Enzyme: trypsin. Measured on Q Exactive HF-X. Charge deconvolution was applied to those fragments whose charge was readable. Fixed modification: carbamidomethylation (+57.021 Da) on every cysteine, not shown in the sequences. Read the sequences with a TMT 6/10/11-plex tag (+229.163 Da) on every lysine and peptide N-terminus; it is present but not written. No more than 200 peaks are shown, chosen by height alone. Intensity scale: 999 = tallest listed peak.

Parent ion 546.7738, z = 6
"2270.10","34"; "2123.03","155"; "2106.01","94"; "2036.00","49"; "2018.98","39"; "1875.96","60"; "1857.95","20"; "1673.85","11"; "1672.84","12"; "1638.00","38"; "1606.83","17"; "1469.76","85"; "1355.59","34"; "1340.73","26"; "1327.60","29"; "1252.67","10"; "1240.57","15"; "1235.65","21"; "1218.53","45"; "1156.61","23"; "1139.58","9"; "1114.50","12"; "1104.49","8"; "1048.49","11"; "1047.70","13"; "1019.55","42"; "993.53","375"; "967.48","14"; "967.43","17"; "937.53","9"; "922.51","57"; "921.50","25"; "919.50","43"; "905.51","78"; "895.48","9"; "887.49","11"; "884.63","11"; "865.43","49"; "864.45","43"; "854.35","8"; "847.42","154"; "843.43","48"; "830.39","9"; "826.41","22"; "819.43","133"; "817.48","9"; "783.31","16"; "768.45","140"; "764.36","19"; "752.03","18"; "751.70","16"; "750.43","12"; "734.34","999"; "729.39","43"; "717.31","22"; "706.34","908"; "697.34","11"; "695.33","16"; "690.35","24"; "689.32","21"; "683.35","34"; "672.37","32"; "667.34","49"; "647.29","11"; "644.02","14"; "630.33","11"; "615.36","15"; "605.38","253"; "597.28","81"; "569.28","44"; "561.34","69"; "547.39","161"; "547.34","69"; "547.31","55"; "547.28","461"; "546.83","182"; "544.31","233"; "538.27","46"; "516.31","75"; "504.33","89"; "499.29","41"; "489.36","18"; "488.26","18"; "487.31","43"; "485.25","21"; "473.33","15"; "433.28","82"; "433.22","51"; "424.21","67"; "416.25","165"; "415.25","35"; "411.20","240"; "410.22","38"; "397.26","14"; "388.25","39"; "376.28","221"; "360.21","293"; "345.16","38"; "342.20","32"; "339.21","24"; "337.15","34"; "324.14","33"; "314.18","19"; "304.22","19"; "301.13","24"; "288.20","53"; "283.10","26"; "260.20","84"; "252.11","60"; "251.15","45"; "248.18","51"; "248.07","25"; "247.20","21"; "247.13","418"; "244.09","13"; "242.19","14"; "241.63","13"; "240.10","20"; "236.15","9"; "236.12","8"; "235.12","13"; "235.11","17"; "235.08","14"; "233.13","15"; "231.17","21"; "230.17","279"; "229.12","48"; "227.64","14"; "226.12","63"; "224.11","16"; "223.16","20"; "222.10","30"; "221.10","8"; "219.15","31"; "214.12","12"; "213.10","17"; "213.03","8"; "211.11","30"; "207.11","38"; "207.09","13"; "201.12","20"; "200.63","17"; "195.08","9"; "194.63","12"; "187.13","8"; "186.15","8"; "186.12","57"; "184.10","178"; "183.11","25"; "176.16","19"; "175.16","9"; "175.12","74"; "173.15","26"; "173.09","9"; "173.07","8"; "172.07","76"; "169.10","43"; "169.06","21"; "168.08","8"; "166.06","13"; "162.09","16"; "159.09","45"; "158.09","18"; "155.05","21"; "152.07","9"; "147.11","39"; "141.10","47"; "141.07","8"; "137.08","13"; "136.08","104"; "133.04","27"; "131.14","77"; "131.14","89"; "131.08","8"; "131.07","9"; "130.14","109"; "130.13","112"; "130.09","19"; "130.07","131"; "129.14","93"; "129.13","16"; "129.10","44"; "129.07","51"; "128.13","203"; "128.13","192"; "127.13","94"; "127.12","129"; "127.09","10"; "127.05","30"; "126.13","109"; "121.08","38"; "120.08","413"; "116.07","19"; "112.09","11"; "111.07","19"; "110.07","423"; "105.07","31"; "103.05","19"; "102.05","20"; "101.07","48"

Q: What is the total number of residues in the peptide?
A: Peptide length = 23 residues.

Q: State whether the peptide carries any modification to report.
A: Yes, the peptide carries oxidation on M12.

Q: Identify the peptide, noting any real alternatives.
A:
- WQQGNVFSCSVM[+15.9949]HEALHNHYTQK (strong, 85%)
- WQQGNVFSCSVMH[+15.9949]EALHNHYTQK (very weak, 5%)
The peaks do not settle the modification site.

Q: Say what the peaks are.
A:
110.07	imm H
120.08	imm F
230.17	intact tag
605.38	y3
544.31	b2
376.28	y1
128.13	reporter ion
128.13	reporter ion
416.25	b1
2123.03	y16-CH4SO
768.45	y4
127.12	reporter ion
130.13	reporter ion
130.14	reporter ion
126.13	reporter ion
136.08	imm Y
127.13	reporter ion
129.14	reporter ion
504.33	y2
131.14	reporter ion
1469.76	y10
905.51	y5
131.14	reporter ion
516.31	a2
1875.96	y14-CH4SO
2036.00	y15-CH4SO
101.07	imm Q
843.43	b5
159.09	imm W
729.39	b4
487.31	y2-NH3
1019.55	y6
388.25	a1
121.08	imm F iso1
2270.10	y17-CH4SO
672.37	b3
1327.60	b20-NH3 2+
133.04	imm C(cam)
1340.73	y9
1156.61	y7
826.41	b5-NH3
231.17	intact tag iso1
102.05	imm E
111.07	imm H iso1
1606.83	y11
129.13	reporter ion
137.08	imm Y iso1
750.43	y4-H2O
887.49	y5-H2O
1252.67	y8-NH3
1139.58	y7-NH3

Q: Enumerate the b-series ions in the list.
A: b1, b2, b3, b4 and b5.